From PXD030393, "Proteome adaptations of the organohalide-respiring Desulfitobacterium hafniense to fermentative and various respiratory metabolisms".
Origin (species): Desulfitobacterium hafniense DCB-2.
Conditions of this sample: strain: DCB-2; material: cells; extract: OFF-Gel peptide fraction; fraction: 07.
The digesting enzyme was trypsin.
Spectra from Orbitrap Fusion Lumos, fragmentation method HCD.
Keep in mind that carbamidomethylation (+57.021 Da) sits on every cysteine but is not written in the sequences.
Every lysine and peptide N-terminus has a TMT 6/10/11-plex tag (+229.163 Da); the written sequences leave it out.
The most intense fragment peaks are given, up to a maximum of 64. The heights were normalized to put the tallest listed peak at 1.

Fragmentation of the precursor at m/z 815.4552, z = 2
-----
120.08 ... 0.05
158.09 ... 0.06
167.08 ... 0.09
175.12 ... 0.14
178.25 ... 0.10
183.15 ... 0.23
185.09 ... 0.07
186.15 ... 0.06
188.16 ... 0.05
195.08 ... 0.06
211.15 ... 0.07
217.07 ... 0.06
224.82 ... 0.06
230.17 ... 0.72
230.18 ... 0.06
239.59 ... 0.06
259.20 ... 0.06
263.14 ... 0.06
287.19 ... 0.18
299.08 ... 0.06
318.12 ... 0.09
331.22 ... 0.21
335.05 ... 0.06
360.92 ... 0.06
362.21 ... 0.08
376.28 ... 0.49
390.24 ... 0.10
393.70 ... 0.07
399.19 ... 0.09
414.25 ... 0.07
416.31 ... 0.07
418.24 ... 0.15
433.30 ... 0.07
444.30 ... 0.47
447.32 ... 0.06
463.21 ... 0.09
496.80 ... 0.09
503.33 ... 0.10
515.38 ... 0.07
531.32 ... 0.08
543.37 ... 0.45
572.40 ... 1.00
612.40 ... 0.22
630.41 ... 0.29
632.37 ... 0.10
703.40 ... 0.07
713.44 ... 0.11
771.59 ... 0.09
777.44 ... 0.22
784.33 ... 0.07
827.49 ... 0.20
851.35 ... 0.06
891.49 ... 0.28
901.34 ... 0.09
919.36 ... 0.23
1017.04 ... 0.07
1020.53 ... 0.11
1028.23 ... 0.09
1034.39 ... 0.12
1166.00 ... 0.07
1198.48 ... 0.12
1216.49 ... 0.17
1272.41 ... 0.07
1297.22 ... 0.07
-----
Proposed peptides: {"GMITATTDYAK": 0.99}
Molecular formula: C66[13C]8H122N14[15N]2O22S
Calculated monoisotopic mass: 1628.8849 Da
Error: +6.7 ppm
Intensity explained: 24%
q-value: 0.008
Source protein: Nucleotide sugar dehydrogenase (Dhaf_4504, B8FWK7)
Protein positions: 87-97
Taxon: Desulfitobacterium hafniense
Fragment assignments: {"230.17": "intact tag", "259.20": "a1", "287.19": "b1", "376.28": "y1", "390.24": "a2", "418.24": "b2", "447.32": "y2", "503.33": "a3", "531.32": "b3", "632.37": "b4", "703.40": "b5", "1020.53": "b8"}